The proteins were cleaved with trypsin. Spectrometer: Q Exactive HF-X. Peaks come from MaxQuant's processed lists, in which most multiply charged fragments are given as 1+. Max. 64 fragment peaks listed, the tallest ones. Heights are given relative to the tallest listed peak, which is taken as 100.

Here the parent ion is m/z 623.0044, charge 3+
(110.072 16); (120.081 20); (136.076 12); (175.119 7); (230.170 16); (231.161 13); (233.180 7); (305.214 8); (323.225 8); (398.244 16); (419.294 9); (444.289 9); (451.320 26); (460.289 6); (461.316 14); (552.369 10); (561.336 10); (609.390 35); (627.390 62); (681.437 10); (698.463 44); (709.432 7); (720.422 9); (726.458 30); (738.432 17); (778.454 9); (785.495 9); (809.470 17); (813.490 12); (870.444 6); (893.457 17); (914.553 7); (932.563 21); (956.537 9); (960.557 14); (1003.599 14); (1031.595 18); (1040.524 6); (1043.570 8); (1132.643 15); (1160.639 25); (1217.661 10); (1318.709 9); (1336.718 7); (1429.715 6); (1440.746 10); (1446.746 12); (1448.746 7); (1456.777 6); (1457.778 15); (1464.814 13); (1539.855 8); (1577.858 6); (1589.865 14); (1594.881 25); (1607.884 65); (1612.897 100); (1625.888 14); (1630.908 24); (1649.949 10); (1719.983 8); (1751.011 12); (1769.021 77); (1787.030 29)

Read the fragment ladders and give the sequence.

Given a precursor m/z of 623.0044 and a charge of 3+, the neutral mass equals 1865.991 Da.

The y ladder begins at 19.018 (water plus a proton) and is read from the C-terminus:
y1 451.320: +432.302 = K(+304.21)
y2 552.369: +101.049 = T
y3 609.390: +57.021 = G
y4 738.432: +129.042 = E
y5 809.470: +71.038 = A
y6 956.537: +147.067 = F
y7 1043.570: +87.033 = S
Spacing between the final y ion and MH+: 823.43 = a gap, not read here

Result: [823.43]SFAEGTK[+304.2071], incomplete where a mass is shown.

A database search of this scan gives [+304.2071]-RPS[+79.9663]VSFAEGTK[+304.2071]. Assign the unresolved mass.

[+304.2071]-RPS[+79.9663]V accounts for the 823.43 gap (calc. 823.428).
Whole peptide: calculated 1865.990 Da, measured 1865.991.

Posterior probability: 99%
Peak annotations:
- y1 +K[+304.2071], 451.32
- y2 +T, 552.37
- y3 +G, 609.39
- y4 +E, 738.43
- y5 +A, 809.47
- y6 +F, 956.54
- y7 +S, 1043.57
- b1 +[+304.2071]-R, 461.32
- b1++, 231.16
- y4-H2O, 720.42
- b3-H3PO4, 627.39
- b4-H3PO4, 726.46
- b5-H3PO4, 813.49
- b5-H2O, 893.46
- b6-H3PO4, 960.56
- b6-H2O, 1040.52
- b7-H3PO4, 1031.60
- b8-H3PO4, 1160.64
- b9-H3PO4, 1217.66
- b10-H3PO4, 1318.71
- imm. F, 120.08
- cleaved tag, 305.21